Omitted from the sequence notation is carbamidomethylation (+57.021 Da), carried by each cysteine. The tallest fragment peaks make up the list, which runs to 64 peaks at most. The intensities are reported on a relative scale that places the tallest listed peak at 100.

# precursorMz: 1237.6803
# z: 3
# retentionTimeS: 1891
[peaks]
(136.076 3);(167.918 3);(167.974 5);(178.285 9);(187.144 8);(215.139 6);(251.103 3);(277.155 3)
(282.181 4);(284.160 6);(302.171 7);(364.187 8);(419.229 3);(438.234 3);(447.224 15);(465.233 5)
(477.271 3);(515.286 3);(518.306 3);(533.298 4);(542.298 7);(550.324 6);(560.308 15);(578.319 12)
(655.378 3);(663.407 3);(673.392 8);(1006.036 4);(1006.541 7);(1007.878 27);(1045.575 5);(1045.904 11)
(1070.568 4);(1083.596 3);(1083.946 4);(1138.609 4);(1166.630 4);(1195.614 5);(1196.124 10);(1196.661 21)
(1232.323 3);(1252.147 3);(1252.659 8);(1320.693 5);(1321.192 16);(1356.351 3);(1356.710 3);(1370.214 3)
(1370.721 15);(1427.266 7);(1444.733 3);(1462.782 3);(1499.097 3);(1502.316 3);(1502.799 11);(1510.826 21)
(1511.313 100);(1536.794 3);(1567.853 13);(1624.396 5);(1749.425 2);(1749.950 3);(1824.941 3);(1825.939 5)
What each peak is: 1196.661 [y11] | 1006.036 [y18^2] | 1138.609 [y20^2] | 1195.614 [y21^2] | 1252.147 [y22^2] | 1320.693 [y23^2] | 1370.214 [y24^2] | 1510.826 [y27^2] | 215.139 [b2] | 302.171 [b3] | 465.233 [b4] | 578.319 [b5] | 1749.950 [y16-NH3] | 1502.316 [y27-NH3^2] | 284.160 [b3-H2O] | 447.224 [b4-H2O] | 560.308 [b5-H2O] | 673.392 [b6-H2O] | 1462.782 [b26-H2O^2] | 187.144 [a2] | 550.324 [a5] | 282.181 [int(LPA)] | 364.187 [int(LSY)] | 477.271 [int(LSYL)] | 518.306 [int(PAIVH)] | 136.076 [Y immonium] | 1006.541 [y18^2 13C] | 1196.124 [y21^2 13C] | 1252.659 [y22^2 13C]
Candidate: TLSYLLPAIVHINHQPFLERGDGPICLVLAPTR (probable, 90%)
Modifications: only the fixed ones; Chemical formula: C170H272N46O45S; Precursor mass error: +1.6 ppm; Protein: Probable ATP-dependent RNA helicase DDX5 (Ddx5, Q61656); Organism: Mus musculus; Neutral mass: 3710.019 Da

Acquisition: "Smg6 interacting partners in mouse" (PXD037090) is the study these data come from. This one is from Mus musculus. Sample details: material: chromatoid body from testis; genotype: control (Smg6 floxed, Ngn3-Cre negative); extract: DDX4 immunoprecipitation (chromatoid body isolation). The proteins were cleaved with trypsin. Fragment spectra were generated by HCD and measured on LTQ Orbitrap Elite.